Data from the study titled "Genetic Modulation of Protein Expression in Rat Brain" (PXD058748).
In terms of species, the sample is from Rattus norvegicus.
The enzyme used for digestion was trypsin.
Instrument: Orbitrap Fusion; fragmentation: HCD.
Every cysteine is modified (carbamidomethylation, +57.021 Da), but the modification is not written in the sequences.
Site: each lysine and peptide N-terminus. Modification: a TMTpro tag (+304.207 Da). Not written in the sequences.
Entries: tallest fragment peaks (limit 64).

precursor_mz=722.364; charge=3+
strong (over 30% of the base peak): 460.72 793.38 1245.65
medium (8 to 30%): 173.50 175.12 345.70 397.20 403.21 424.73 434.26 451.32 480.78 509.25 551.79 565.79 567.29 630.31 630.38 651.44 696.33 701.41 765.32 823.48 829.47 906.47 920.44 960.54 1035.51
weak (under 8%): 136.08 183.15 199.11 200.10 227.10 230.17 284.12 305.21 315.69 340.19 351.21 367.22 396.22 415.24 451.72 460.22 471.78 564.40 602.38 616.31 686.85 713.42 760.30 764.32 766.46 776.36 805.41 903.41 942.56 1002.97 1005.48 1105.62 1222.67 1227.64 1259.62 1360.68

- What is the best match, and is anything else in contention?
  {"RGGDDDPLELPEGTSFR": "very high, 99%"}

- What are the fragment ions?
  460.72 = b6(2+) | 793.38 = y7 | 1245.65 = y11 | 630.31 = b9(2+) | 403.21 = b5(2+) | 567.29 = y5 | 920.44 = b6 | 345.70 = b4(2+) | 509.25 = b7(2+) | 906.47 = y8 | 565.79 = b8(2+) | 1035.51 = y9 | 397.20 = y7(2+) | 696.33 = y6 | 175.12 = y1 | 451.72 = b6-H2O(2+) | 686.85 = b10(2+) | 805.41 = b5 | 340.19 = int PLE | 776.36 = y7-NH3 | 903.41 = b6-NH3 | 305.21 = intact tag | 227.10 = int PE | 1259.62 = b9 | 199.11 = int PE-CO | 284.12 = int PEG | 1360.68 = y12 | 1227.64 = y11-H2O

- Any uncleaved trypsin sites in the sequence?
  1; cleavage was missed after R1.

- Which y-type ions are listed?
  y1, y5, y6, y7, y8, y9, y11 and y12.

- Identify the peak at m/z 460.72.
  m/z: 460.72 | Ion: b6(2+) | Description: the first 6 residues (RGGDDD), charge 2+

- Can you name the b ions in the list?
  b4, b5, b6, b7, b8, b9 and b10.